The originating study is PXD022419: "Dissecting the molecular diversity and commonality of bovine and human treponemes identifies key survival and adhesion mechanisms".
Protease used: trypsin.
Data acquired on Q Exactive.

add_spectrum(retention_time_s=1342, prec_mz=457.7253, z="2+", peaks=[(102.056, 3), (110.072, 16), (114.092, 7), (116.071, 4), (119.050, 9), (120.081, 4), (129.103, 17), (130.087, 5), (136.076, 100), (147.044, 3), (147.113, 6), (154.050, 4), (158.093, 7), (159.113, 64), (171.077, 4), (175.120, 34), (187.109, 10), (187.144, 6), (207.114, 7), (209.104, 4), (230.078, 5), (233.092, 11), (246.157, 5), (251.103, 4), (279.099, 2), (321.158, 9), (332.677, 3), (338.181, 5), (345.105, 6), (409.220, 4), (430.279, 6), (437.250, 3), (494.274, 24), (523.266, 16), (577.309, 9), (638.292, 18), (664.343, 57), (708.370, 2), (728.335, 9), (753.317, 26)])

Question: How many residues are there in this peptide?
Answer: 8 residues long.

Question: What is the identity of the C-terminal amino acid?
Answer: The residue is arginine (R).

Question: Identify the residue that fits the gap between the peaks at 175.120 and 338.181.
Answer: A residue mass of 163.063, that of tyrosine (Y), matches the observed gap of 163.061.

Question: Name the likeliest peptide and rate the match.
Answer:
#1 SVSM[Oxidation]GVYR - 0.99

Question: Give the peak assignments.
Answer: 136.08: imm. Y, 159.11: a2, 664.34: y6-CH4SO, 175.12: y1, 494.27: y4, 187.11: b2, 321.16: y5++, 728.34: y6, 577.31: y5-CH4SO, 158.09: y1-NH3, 338.18: y2, 437.25: y3
Likely interfering peptide: YDDNYAR, 2+, precursor 458.70. Ions: 246.16: y2, 279.10: b2, 409.22: y3, 523.27: y4, 638.29: y5, 753.32: y6